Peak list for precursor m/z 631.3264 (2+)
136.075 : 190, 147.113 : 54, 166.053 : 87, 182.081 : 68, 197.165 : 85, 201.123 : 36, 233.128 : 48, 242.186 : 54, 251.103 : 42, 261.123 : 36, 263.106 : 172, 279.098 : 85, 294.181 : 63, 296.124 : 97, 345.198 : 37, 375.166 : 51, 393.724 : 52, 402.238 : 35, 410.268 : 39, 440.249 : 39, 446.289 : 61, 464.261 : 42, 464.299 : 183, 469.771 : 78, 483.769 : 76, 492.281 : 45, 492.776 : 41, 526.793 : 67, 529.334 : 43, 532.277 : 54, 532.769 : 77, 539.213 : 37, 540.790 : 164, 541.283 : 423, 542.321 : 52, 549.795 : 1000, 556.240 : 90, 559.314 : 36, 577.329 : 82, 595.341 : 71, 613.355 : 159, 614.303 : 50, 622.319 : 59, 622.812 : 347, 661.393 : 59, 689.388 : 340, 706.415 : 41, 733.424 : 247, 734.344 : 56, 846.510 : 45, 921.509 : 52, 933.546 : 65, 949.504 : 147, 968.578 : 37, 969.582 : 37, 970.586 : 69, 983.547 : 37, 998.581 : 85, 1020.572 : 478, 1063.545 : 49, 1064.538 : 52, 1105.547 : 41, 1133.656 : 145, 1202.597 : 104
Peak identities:
m/z 182.081: y(1)
m/z 296.124: y(2)
m/z 556.240: y(4)
m/z 1105.547: y(8)
m/z 706.415: b(5)
m/z 402.238: b(6)++
m/z 483.769: b(7)++
m/z 540.790: b(8)++
m/z 279.098: y(2)-NH3
m/z 539.213: y(4)-NH3
m/z 542.321: b(4)-NH3
m/z 689.388: b(5)-NH3
m/z 345.198: b(5)-NH3++
m/z 393.724: b(6)-NH3++
m/z 949.504: b(7)-NH3
m/z 1063.545: b(8)-NH3
m/z 532.277: b(8)-NH3++
m/z 622.319: parent-H2O++
m/z 622.812: parent-NH3++
m/z 375.166: int(PYN)
m/z 136.075: imm(Y)
Proposed peptide: RVRFFPYNY (99%)
Elemental formula: C62H84N16O13; Calculated monoisotopic mass: 1260.6404 Da; Precursor mass error: -1.7 ppm; Bond coverage: 5 of 8; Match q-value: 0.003; From protein: PDZ domain-containing protein 11 (PDZD11, Q5EBL8); Residues: 123-131; Protein's organism: Homo sapiens; Order taken from the database: V2-F5

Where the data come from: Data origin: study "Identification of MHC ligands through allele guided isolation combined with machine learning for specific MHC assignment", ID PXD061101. This one is from Homo sapiens. Digestion: none; peptides measured without protease treatment. Fragment spectra were generated by HCD and measured on Q Exactive.